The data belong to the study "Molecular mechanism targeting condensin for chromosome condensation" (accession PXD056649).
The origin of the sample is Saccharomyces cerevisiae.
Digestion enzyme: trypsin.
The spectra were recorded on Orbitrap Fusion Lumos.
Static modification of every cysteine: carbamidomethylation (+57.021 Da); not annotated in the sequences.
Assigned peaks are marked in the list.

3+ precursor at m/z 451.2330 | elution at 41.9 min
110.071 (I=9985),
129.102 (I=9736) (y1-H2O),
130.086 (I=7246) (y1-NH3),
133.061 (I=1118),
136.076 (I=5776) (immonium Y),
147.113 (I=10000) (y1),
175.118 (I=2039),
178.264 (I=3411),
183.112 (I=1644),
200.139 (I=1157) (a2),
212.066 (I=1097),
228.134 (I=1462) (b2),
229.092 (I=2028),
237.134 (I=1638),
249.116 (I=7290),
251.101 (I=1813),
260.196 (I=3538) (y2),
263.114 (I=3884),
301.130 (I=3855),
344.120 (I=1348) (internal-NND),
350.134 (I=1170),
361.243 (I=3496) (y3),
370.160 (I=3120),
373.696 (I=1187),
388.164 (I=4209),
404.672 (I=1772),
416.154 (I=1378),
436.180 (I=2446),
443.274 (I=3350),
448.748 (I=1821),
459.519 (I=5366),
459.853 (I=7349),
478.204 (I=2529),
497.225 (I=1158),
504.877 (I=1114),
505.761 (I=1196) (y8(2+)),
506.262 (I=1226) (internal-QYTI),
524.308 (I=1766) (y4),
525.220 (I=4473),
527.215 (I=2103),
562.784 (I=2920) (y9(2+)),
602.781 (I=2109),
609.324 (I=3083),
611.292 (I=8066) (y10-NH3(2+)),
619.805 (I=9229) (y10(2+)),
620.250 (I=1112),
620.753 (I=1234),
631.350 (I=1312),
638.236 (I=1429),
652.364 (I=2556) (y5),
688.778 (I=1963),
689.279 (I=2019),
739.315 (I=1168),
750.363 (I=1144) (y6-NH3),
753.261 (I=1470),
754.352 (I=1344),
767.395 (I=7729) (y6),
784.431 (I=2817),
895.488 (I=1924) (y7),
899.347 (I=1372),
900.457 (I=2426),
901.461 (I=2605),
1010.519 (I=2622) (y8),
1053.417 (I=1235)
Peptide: INNDKDQYTIK (confidence 99%)
Mods: none; Molecular formula: C58H94N16O21; Calculated monoisotopic mass: 1350.6779 Da; Matched intensity: 43%; Bonds covered: 10 of 10; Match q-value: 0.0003; Species: Saccharomyces cerevisiae